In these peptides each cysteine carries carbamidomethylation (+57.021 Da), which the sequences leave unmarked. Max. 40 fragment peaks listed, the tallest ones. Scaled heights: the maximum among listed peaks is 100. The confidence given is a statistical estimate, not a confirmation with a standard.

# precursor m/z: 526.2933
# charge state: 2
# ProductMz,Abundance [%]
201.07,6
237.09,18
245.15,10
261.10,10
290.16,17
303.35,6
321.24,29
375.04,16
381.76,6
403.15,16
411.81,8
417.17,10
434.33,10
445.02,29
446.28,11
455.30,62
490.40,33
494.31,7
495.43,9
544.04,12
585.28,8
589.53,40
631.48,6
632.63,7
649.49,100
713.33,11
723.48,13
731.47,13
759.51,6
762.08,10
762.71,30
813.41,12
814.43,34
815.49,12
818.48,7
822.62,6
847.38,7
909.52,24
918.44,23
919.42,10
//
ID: AAFIQSISSK [99%]
PTMs: none | Precursor mass error: +1.0 ppm | Matched intensity: 42% | Bond coverage: 6 of 9 | Species: Bacillus subtilis | Neutral mass: 1050.572 Da | Residues whose order the peaks leave open: Q5-S6, S9-K10
Labelled peaks:
- b3, 290.16
- y3-H2O, 303.35
- y3, 321.24
- y7 2+, 381.76
- b4, 403.15
- y4, 434.33
- y8 2+, 455.30
- y6-H2O, 631.48
- y6, 649.49
- b7, 731.47
- b8, 818.48
- y8, 909.52

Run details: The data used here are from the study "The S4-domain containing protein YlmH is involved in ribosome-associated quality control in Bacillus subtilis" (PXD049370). The material is from Bacillus subtilis subsp. subtilis str. 168. Sample conditions: strain: 168; material: cells; medium: LB; extract: anti-FLAG affinity pull-down, in-gel tryptic digest. The sample was digested using trypsin. Spectrometer: Q Exactive Plus. Fragments were measured at unit resolution, so match them within 0.5 m/z.